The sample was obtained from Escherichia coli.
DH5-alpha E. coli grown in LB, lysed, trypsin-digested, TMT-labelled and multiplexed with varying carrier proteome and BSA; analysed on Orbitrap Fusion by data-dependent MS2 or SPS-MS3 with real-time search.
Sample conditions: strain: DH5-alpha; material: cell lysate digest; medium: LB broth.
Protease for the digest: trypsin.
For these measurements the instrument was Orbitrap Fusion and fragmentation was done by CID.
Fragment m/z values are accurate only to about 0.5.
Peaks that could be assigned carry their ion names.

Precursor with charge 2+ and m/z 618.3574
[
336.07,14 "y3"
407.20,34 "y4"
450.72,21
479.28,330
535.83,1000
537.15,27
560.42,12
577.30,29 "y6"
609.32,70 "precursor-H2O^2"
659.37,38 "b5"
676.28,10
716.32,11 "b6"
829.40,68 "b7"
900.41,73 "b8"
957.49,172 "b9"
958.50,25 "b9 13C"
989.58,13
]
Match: [+229.1629]-AGMAVGLAGLF
P(correct): 99%
Modifications: a TMT 6/10/11-plex tag on the N-terminus; Formula: C54[13C]4H95N12[15N]O14S; Calculated monoisotopic mass: 1234.6947 Da; Matched intensity: 27%; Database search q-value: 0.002; Measured neutral mass: 1234.700 Da; Residues the ladder does not order: A1-V5, L10-F11